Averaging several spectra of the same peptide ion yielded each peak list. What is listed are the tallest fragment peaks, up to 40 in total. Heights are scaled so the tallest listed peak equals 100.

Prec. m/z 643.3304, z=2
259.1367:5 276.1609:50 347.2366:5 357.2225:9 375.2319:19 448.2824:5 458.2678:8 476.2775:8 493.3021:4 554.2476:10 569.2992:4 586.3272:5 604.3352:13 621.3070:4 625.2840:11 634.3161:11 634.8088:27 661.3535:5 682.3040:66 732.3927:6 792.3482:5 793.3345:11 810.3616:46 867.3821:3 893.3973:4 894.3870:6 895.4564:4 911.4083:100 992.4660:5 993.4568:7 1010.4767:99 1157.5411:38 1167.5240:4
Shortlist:
1. KFVTQGAYDTR, 99%
PTMs: none
Fragment matches: 259.1367 [b2-NH3], 347.2366 [a3], 357.2225 [b3-H2O], 375.2319 [b3], 448.2824 [a4], 458.2678 [b4-H2O], 476.2775 [b4], 554.2476 [y4], 586.3272 [b5-H2O], 604.3352 [b5], 625.2840 [y5], 634.3161 [prec-H2O 2+], 634.8088 [prec-NH3 2+], 661.3535 [b6], 682.3040 [y6], 732.3927 [b7], 792.3482 [y7-H2O], 793.3345 [y7-NH3], 810.3616 [y7], 893.3973 [y8-H2O], 894.3870 [y8-NH3], 895.4564 [b8], 911.4083 [y8], 992.4660 [b9-H2O], 993.4568 [b9-NH3], 1010.4767 [b9], 1157.5411 [y10]

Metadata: Sample: Zea mays. The fragments were produced by CID.